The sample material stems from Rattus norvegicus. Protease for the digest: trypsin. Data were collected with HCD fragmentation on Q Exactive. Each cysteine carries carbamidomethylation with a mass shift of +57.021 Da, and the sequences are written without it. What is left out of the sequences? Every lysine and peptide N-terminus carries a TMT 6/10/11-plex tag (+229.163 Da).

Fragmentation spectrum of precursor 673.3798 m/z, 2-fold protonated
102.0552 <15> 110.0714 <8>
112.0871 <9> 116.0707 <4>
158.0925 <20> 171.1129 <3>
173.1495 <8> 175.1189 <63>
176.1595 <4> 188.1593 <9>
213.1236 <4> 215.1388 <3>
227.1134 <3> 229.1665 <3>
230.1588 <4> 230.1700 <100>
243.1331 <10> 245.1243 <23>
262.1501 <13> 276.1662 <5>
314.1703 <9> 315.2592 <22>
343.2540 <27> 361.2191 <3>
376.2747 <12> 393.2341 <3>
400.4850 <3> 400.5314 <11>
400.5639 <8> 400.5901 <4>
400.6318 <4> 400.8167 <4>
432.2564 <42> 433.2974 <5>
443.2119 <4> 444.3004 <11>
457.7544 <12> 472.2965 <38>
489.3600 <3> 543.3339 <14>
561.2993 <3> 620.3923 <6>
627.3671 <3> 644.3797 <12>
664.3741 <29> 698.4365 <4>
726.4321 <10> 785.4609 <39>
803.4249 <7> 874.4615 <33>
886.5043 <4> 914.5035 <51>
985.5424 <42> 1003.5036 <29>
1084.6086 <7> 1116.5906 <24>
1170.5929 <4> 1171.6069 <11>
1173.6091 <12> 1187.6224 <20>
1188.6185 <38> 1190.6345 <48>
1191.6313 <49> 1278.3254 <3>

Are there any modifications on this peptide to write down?
None to report.

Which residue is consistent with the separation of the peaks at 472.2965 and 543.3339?
The gap equals 71.0374 and corresponds to alanine (A), which has a residue mass of 71.0371.

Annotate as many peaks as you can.
cleaved tag (230.1700), y_1+ (175.1189), b_6+ (914.5035), b_7+ (985.5424), y_4+ (432.2564), b_5+ (785.4609), b_2+ (472.2965), y_8+ (874.4615), prec-H2O++ (664.3741), y_9+ (1003.5036), b_1+ (343.2540), y_2-NH3+ (245.1243), a_1+ (315.2592), y_1-NH3+ (158.0925), imm. E (102.0552), b_3+ (543.3339), y_2+ (262.1501), a_2+ (444.3004), int(EL) (243.1331), imm. R-NH3 (112.0871), int(AEL) (314.1703), y_7+ (803.4249), b_8+ (1084.6086), a_6+ (886.5043), int(EAEL) (443.2119), int(EL-CO) (215.1388), y_3+ (361.2191), y_5+ (561.2993), int(AV) (171.1129)

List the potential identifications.
LEAELEAVSR 99%

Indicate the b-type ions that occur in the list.
b1, b2, b3, b5, b6, b7 and b8.